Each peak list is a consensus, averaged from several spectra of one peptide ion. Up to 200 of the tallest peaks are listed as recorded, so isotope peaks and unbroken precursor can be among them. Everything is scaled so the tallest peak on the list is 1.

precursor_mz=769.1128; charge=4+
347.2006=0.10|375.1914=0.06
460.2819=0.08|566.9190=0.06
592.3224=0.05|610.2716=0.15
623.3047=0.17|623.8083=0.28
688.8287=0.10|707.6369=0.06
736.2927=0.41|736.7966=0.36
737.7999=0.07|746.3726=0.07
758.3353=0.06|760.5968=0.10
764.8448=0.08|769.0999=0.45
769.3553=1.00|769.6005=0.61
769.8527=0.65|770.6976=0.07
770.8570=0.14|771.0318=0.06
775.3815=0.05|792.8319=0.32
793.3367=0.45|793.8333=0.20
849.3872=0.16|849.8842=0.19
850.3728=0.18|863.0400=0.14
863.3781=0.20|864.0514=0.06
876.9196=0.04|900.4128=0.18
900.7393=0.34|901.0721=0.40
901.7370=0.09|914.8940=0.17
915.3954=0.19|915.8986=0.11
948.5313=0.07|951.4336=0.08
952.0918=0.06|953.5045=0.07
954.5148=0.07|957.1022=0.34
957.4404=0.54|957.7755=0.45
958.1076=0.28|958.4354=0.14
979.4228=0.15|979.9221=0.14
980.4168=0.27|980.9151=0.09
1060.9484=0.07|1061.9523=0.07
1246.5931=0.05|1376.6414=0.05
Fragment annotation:
* 347.2006 = a4+
* 375.1914 = b4+
* 610.2716 = y16+++
* 623.3047 = b11++
* 688.8287 = b12++
* 707.6369 = y18+++
* 736.2927 = y13++
* 736.7966 = y13++ iso1
* 764.8448 = precursor-NH3++++
* 769.0999 = precursor++++
* 769.3553 = precursor++++ iso1
* 769.6005 = precursor++++ iso2
* 769.8527 = precursor++++ iso3
* 792.8319 = y14++
* 793.3367 = y14++ iso1
* 793.8333 = y14++ iso2
* 849.3872 = y15++
* 849.8842 = y15++ iso1
* 850.3728 = y15++ iso2
* 900.4128 = y23+++
* 900.7393 = y23+++ iso1
* 901.0721 = y23+++ iso2
* 914.8940 = y16++
* 915.3954 = y16++ iso1
* 915.8986 = y16++ iso2
* 953.5045 = b9+
* 954.5148 = b9+ iso1
* 957.1022 = y25+++
* 957.4404 = y25+++ iso1
* 957.7755 = y25+++ iso2
* 958.1076 = y25+++ iso3
* 979.4228 = y17++
* 979.9221 = y17++ iso1
* 980.4168 = y9+
* 1060.9484 = y18++
* 1376.6414 = b12+
Peptide matches:
1. GFGIISHQLYEMILGHC(cam)HGEDYSNPAK [90%]
PTMs: carbamidomethylation on C17
Elemental formula: C136H201N37O41S2
Matched intensity: 81%
Stretches of unproven order: G1-F2, G3-I4, I5-L9, G15-H18, G19-K27

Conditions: The sample material stems from Zea mays. These are CID spectra.